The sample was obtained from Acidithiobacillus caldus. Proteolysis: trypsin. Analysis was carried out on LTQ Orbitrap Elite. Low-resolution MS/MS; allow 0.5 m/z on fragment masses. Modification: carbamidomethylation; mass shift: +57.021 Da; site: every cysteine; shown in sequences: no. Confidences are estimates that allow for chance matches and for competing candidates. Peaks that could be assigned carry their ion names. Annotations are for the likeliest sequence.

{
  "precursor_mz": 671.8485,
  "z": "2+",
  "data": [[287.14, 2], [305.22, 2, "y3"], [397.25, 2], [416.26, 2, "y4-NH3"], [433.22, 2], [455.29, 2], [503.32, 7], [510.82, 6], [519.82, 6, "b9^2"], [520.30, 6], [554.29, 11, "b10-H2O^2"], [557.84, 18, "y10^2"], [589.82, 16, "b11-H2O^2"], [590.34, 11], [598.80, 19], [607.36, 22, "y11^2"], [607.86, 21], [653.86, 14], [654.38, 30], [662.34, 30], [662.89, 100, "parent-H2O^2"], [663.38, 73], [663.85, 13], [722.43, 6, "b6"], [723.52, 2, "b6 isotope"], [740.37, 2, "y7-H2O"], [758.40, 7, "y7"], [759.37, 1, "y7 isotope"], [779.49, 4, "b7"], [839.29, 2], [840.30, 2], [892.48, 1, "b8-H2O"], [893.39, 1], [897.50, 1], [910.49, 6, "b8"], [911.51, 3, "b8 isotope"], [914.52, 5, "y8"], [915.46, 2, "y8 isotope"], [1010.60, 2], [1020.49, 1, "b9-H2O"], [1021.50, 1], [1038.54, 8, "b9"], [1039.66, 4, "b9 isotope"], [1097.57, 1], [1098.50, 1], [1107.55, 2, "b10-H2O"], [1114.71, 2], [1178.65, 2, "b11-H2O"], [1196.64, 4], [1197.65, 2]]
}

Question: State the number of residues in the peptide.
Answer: The peptide has 12 residues.

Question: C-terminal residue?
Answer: Lysine, i.e. K.

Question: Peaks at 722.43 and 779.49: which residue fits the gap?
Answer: The residue matching the gap of 57.06 is glycine (G), residue mass 57.02.

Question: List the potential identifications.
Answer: EVSIRHGMQSAK
Certainty: 99%

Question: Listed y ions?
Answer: y3, y7, y8, y10 and y11.